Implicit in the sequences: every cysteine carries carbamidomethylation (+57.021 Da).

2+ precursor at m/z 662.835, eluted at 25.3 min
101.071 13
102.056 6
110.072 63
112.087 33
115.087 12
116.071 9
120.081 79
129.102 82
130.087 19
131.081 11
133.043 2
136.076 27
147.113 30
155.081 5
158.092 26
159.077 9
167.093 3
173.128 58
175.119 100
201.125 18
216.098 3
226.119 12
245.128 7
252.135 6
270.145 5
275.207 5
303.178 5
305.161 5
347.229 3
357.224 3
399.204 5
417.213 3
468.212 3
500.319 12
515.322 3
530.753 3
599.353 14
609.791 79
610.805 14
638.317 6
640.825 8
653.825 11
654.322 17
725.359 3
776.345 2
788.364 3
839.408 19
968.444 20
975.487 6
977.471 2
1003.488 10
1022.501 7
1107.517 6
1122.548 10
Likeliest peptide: SLRENSTSQFR
Posterior probability: 99%
Formula: C54H89N19O20
Theoretical neutral mass: 1323.6531 Da
Share of listed intensity explained: 49%
Cleavages seen: 7 of 10
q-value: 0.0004
Observed mass: 1323.655 Da
Order not fixed by the main ion series: S1-L2, T7-Q9
Explained peaks: y1 (175.12), imm(F) (120.08), a2 (173.13), imm(R-NH3) (112.09), y1-NH3 (158.09), y8 (968.44), y7 (839.41), b2 (201.13), prec-NH3 2+ (654.32), y10-NH3 2+ (610.81), imm(Q) (101.07), prec-H2O 2+ (653.83), b9 (1003.49), imm(E) (102.06), a9 (975.49), y9-NH3 (1107.52), y5 (638.32), y2-NH3 (305.16), y6 (725.36), b3 (357.22), internal SQ (216.10)

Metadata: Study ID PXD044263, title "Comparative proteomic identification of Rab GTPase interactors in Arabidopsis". The sample was sourced from Arabidopsis thaliana. The sample: strain: Col-0; material: roots; treatment: naphthyl acetic acid; dose: 5 µM; time: 3 days after treatment (17 days growth); medium: 0.3x Murashige and Skoog, 1% sucrose, liquid; extract: anti-GFP co-immunoprecipitation of crosslinked microsomes. The digest was prepared with trypsin. Spectrometer: Q Exactive.